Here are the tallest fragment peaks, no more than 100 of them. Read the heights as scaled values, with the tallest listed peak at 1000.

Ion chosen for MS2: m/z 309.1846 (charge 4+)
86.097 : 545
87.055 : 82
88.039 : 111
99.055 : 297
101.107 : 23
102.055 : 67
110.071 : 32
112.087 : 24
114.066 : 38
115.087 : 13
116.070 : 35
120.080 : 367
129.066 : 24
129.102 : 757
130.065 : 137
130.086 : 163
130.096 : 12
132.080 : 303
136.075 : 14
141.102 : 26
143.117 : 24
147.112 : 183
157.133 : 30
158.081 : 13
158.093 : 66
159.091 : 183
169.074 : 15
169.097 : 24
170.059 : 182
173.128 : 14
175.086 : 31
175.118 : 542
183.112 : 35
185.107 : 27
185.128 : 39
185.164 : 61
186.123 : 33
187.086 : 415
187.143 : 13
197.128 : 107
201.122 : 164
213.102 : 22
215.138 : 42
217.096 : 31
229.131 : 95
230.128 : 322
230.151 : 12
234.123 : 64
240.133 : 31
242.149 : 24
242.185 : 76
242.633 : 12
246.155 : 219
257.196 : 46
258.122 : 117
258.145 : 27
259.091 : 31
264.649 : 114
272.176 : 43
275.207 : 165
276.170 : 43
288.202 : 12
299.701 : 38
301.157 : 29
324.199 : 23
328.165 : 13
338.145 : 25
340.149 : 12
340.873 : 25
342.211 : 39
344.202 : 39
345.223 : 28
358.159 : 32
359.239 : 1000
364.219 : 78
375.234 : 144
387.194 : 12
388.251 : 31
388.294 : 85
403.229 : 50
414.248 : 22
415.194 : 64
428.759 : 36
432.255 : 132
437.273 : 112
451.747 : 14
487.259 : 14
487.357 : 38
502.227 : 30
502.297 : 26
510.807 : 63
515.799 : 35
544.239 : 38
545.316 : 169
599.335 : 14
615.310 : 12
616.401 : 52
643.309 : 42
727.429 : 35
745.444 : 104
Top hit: VNFKEEVIKK
Probability correct: 99%
Chemical formula: C57H96N14O16
Protein match: DUOX (MEDL_49121, A0A8S3TS27)
Protein positions: 269-278
Observed mass: 1232.709 Da
Explained peaks: 86.10 (Imm-L/I) | 87.06 (Imm-N) | 101.11 (Imm-K) | 102.06 (Imm-E) | 120.08 (Imm-F) | 129.10 (y1-H2O) | 130.09 (y1-NH3) | 147.11 (y1) | 186.12 (a2) | 257.20 (y2-H2O) | 275.21 (y2) | 299.70 (y5-H2O²⁺) | 340.15 (internal EEV-H2O) | 340.87 (y8³⁺) | 358.16 (internal EEV) | 364.22 (y6-H2O²⁺) | 388.29 (y3) | 428.76 (y7-NH3²⁺) | 437.27 (y7²⁺) | 487.36 (y4) | 502.30 (y8-NH3²⁺) | 510.81 (y8²⁺) | 616.40 (y5) | 727.43 (y6-H2O) | 745.44 (y6)

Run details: The sample derives from Mytilus edulis. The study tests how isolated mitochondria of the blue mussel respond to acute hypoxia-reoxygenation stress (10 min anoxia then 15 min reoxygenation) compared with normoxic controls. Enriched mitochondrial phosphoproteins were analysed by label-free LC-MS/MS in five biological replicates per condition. Proteolysis was carried out with trypsin. Measured on Q Exactive.